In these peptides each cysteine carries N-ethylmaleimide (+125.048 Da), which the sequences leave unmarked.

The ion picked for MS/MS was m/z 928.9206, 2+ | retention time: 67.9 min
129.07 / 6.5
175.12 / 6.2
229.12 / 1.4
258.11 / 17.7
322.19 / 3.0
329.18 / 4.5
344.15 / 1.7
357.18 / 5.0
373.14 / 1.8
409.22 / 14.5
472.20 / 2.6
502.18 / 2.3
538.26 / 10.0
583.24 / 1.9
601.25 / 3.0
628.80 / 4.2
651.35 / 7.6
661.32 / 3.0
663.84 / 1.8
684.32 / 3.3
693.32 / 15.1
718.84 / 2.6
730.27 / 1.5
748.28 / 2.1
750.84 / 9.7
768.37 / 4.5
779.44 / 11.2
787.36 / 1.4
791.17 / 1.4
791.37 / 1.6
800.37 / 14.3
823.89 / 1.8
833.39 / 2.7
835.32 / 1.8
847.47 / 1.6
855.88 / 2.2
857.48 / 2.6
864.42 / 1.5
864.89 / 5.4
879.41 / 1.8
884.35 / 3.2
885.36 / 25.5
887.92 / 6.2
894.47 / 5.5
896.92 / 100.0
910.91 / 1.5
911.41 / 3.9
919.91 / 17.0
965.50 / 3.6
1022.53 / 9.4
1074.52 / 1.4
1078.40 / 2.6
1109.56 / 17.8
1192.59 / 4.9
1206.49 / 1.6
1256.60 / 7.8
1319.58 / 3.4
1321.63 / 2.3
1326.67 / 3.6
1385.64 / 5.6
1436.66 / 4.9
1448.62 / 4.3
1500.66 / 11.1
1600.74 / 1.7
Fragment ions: 175.12 is y1 +R; 322.19 is y2 +F; 409.22 is y3 +S; 538.26 is y4 +E; 651.35 is y5 +L; 779.44 is y6 +K; 894.47 is y7 +D; 965.50 is y8 +A; 1022.53 is y9 +G; 1109.56 is y10 +S; 1256.60 is y11 +M[Oxidation]; 628.80 is y11++; 1385.64 is y12 +E; 693.32 is y12++; 1500.66 is y13 +D; 750.84 is y13++; 800.37 is y14++ +V; 864.89 is y15++ +E; 129.07 is b2 +GA; 258.11 is b3 +E; 357.18 is b4 +V; 472.20 is b5 +D; 601.25 is b6 +E; 748.28 is b7 +M[Oxidation]; 835.32 is b8 +S; 1078.40 is b11 +GAD; 1206.49 is b12 +K; 1319.58 is b13 +L; 1448.62 is b14 +E; 1192.59 is y11-CH4SO; 661.32 is y12-CH4SO++; 684.32 is y12-H2O++; 1436.66 is y13-CH4SO; 718.84 is y13-CH4SO++; 768.37 is y14-CH4SO++; 791.37 is y14-H2O++; 855.88 is y15-H2O++; 583.24 is b6-H2O; 730.27 is b7-H2O; 329.18 is a4; 896.92 is parent-CH4SO++; 919.91 is parent-H2O++; 229.12 is int(EV); 344.15 is int(EVD)
Potential peptides: {"GAEVDEM[Oxidation]SGADKLESFR": 0.99}
Formula: C76H121N21O31S | Explained intensity: 84% | Cleavages seen: 15 of 16 | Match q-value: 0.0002 | Residues whose order the peaks leave open: G1-A2

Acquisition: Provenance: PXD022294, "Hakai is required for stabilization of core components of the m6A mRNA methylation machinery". Biological source: Drosophila melanogaster. Recorded for this sample: strain: S2R+; material: cells; silac mix: Hakai knockdown (heavy) vs lacZ control knockdown (light), forward. The digestion used trypsin. The mass spectrometer used was Q Exactive Plus, with HCD as the fragmentation method.